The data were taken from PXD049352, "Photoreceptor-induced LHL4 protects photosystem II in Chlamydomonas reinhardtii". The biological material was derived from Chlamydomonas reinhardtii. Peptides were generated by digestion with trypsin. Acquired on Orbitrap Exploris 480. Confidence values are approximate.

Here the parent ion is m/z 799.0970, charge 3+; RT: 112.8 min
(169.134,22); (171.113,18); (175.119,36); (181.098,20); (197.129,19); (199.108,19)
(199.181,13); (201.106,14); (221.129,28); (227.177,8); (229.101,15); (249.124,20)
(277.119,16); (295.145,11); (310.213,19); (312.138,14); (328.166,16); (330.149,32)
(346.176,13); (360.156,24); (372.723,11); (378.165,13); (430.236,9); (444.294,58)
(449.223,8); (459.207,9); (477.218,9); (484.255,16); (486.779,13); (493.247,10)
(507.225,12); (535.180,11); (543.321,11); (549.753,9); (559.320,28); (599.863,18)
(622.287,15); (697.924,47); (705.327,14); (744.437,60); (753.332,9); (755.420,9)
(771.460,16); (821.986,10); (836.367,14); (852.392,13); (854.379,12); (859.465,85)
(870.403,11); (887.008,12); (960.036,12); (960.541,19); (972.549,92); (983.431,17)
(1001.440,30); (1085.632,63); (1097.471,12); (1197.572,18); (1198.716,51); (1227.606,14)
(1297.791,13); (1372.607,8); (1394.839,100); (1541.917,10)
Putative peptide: MPTFFETFPVLLLDK[Carbamidomethyl]DGIVR
Match probability: 85%
Alternative assignments: -
Modifications: carbamidomethylation on K15
Calculated mass: 2394.2657 Da
From protein: Photosystem II CP47 reaction center protein (psbB, P37255)
Organism: Chlamydomonas reinhardtii
Order not shown by the fragments: F5-E6, G17-V19
Identified fragments:
internal PV-CO	169.134
internal GI	171.113
y1	175.119
internal PT-H2O	181.098
internal PV	197.129
internal PT	199.108
internal LL-CO	199.181
a2	201.106
internal TF-CO	221.129
internal LL	227.177
b2	229.101
internal TF	249.124
internal FE	277.119
internal FF	295.145
internal PVL	310.213
b3-H2O	312.138
internal PTF-H2O	328.166
b3	330.149
internal PTF	346.176
internal FET-H2O	360.156
y6 2+	372.723
internal FET	378.165
y7 2+	430.236
y4	444.294
a4	449.223
b4-H2O	459.207
b4	477.218
y8 2+	486.779
internal PTFF	493.247
y9 2+	543.321
y5	559.320
y10 2+	599.863
internal PTFFE	622.287
y12 2+	697.924
y6	744.437
b6	753.332
y19 3+	755.420
y13 2+	771.460
y14 2+	821.986
b7-H2O	836.367
b7	854.379
y7	859.465
y16 2+	960.036
y16 2+ 13C	960.541
y8	972.549
b8-H2O	983.431
b8	1001.440
y9	1085.632
b10	1197.572
y10	1198.716
y11	1297.791
y12	1394.839
y13	1541.917